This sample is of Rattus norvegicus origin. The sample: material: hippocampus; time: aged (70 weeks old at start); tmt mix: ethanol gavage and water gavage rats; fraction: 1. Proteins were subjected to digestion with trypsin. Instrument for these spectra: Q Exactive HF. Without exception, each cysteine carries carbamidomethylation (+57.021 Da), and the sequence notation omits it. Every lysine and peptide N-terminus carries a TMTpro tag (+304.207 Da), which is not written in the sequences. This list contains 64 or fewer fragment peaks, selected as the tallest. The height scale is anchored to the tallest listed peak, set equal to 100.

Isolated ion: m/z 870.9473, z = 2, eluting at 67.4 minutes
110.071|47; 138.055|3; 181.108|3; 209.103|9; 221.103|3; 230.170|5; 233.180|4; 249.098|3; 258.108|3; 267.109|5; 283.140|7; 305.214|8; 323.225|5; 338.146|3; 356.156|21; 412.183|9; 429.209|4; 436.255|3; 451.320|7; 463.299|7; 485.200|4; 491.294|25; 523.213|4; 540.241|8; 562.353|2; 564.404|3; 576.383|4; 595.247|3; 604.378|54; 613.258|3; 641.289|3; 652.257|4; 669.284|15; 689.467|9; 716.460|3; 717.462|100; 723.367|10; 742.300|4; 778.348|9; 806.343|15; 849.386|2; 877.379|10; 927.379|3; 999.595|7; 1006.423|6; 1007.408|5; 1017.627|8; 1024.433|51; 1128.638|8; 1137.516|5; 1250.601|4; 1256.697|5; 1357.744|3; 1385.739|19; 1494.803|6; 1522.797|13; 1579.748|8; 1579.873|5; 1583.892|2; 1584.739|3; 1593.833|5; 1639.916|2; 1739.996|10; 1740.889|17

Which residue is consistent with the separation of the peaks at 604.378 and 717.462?
Taking the difference yields 113.084, in agreement with leucine or isoleucine (L/I), residue mass 113.084.

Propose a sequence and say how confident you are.
WLIPGQEQEHAE (secure)

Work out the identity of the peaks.
110.071: Imm-H, 181.108: internal HA-CO, 209.103: internal HA, 249.098: internal EH-H2O, 258.108: internal QE, 267.109: internal EH, 283.140: internal PGQ, 305.214: tag ion, 338.146: y3-H2O, 356.156: y3, 412.183: internal PGQE, 463.299: a1, 485.200: y4, 491.294: b1, 540.241: internal PGQEQ, 576.383: a2, 595.247: y5-H2O, 604.378: b2, 613.258: y5, 669.284: internal PGQEQE, 689.467: a3, 717.462: b3, 742.300: y6, 927.379: y8, 999.595: b6, 1006.423: y9-H2O, 1007.408: y9-NH3, 1024.433: y9, 1128.638: b7, 1137.516: y10, 1250.601: y11, 1256.697: b8, 1357.744: a9, 1385.739: b9, 1494.803: a10, 1522.797: b10, 1593.833: b11, 1740.889: precursor

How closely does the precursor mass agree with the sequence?
From the calculated m/z, 870.9474, an error of -0.2 ppm follows.

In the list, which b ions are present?
b1, b2, b3, b6, b7, b8, b9, b10 and b11.

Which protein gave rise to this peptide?
Thioredoxin domain-containing protein 15 (Txndc15, Q5BJT4), residues 332 to 343; number of other genes with the same peptide: 1.